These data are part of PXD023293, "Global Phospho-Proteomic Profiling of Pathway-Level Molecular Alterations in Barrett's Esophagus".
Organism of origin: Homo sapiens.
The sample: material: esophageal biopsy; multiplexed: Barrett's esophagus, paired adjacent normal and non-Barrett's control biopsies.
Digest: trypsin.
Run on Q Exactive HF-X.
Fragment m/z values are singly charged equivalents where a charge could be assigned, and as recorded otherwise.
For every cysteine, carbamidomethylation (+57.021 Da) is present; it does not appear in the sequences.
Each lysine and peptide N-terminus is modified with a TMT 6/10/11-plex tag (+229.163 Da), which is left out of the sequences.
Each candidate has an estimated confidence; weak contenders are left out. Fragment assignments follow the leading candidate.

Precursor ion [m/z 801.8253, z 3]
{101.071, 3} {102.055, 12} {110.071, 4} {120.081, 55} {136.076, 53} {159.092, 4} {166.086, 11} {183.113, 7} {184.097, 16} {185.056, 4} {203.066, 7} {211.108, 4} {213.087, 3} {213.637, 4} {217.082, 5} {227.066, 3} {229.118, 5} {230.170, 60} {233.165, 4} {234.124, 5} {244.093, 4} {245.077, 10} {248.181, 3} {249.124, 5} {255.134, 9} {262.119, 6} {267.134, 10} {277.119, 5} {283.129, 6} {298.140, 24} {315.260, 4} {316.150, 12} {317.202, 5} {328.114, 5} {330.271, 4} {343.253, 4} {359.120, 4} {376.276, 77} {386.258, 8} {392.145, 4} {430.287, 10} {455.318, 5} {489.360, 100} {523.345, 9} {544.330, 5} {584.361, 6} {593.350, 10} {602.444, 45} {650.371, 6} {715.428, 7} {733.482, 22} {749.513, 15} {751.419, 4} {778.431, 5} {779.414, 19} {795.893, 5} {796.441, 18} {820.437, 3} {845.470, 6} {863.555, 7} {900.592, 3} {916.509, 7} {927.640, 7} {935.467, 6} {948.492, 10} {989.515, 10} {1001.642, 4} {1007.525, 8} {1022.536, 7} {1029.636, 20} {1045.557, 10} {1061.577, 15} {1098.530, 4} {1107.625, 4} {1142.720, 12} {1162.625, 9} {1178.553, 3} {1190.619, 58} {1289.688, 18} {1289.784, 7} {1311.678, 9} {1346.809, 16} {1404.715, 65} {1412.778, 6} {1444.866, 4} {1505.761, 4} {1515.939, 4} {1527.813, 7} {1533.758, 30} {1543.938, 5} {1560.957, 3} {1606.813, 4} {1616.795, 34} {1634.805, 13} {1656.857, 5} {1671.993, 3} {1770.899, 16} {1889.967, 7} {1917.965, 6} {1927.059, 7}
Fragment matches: {"y1 +K": 376.276, "y2 +F": 523.345, "y4 +PL": 733.482, "b1 +I": 343.253, "b4 +AKE": 900.592, "b5 +E": 1029.636, "b6 +I": 1142.720, "b7 +F": 1289.784, "b8 +G": 1346.809, "a1": 315.260, "a5": 1001.642, "immonium Q": 101.071, "immonium E": 102.055, "immonium F": 120.081, "cleaved tag": 230.170}
Call: IAKEEIFGPVQPLFK
Estimated confidence: near certain
PTMs: only the fixed ones | Molecular formula: C107[13C]12H190N21[15N]3O27 | Calculated monoisotopic mass: 2402.4546 Da | Mass error: -0.2 ppm | Backbone bonds with an ion: 9 of 14 | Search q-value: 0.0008 | Protein: Aldehyde dehydrogenase X, mitochondrial (ALDH1B1, P30837) | Location: 412-426 | Precursor neutral mass: 2402.454 Da